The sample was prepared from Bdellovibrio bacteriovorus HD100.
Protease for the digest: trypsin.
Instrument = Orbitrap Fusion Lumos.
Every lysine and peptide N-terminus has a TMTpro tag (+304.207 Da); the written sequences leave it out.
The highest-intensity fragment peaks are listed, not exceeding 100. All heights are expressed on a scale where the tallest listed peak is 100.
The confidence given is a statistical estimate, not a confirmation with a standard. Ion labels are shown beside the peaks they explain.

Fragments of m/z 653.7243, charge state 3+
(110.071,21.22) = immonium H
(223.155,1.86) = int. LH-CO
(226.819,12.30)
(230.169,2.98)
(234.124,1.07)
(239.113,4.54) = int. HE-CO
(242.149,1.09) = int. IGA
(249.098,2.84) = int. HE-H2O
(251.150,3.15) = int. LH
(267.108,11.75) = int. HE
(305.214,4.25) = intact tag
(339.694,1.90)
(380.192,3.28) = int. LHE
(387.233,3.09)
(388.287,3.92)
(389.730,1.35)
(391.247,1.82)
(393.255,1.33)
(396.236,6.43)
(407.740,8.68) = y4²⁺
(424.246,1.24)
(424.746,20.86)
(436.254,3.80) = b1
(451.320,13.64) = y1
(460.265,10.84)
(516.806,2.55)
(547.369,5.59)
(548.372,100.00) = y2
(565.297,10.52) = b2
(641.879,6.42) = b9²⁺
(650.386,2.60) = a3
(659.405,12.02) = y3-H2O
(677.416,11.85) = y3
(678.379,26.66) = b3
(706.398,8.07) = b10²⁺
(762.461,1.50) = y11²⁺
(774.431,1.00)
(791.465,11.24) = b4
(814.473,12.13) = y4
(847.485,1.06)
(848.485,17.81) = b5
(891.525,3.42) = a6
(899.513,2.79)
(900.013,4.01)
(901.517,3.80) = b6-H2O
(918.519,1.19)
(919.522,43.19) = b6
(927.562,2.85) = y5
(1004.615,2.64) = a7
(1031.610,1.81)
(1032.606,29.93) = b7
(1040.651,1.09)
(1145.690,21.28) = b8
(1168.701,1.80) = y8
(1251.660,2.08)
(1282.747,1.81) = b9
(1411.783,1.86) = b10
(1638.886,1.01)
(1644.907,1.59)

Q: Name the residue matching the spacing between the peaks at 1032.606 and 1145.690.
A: Peak-to-peak difference 113.084; matches leucine or isoleucine (L/I), residue mass 113.084.

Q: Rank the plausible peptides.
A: MEIIGALLHEPK (prob. 99%)